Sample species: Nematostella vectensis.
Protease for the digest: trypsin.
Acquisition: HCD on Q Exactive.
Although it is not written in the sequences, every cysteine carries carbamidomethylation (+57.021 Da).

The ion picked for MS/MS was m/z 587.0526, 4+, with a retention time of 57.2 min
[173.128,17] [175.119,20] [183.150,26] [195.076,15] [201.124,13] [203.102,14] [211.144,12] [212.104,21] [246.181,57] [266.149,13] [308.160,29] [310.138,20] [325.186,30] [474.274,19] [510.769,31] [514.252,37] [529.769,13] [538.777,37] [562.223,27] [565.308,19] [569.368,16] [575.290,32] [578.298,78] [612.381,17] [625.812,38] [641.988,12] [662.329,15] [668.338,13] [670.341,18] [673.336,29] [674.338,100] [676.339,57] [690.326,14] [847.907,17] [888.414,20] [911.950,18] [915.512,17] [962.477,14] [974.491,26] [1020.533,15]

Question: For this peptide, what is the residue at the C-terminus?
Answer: Lysine [K].

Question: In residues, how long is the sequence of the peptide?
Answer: Its length is 21 residues.

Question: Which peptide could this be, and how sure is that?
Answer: NPLPTKDDITTESTETRAEVK
Estimated confidence: 99%

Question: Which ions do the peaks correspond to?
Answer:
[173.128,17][none] [175.119,20][none] [183.150,26][internal PL-CO] [195.076,15][b2-NH3] [201.124,13][none] [203.102,14][internal TT] [211.144,12][internal PL] [212.104,21][b2] [246.181,57][y2] [266.149,13][none] [308.160,29][b3-NH3] [310.138,20][none] [325.186,30][b3] [474.274,19][none] [510.769,31][y9²⁺] [514.252,37][none] [529.769,13][none] [538.777,37][none] [562.223,27][none] [565.308,19][none] [569.368,16][none] [575.290,32][y10²⁺] [578.298,78][none] [612.381,17][none] [625.812,38][y11²⁺] [641.988,12][y17³⁺] [662.329,15][none] [668.338,13][none] [670.341,18][internal PTKDDI] [673.336,29][none] [674.338,100][y18³⁺] [676.339,57][y12²⁺] [690.326,14][none] [847.907,17][y15²⁺] [888.414,20][none] [911.950,18][y16²⁺] [915.512,17][none] [962.477,14][y17²⁺] [974.491,26][none] [1020.533,15][y9]

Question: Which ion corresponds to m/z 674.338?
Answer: Assignment for m/z 674.338: y18³⁺, i.e. the last 18 residues (PTKDDITTESTETRAEVK), charge 3+.

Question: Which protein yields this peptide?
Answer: Thypedin (NEMVEDRAFT_v1g238389, A7RHW3), residues 298 to 318.

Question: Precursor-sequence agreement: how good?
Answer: Calculated m/z 587.0512 implies an error of +2.3 ppm.

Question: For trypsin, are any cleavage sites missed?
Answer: 2 left uncut: after K6 and R17.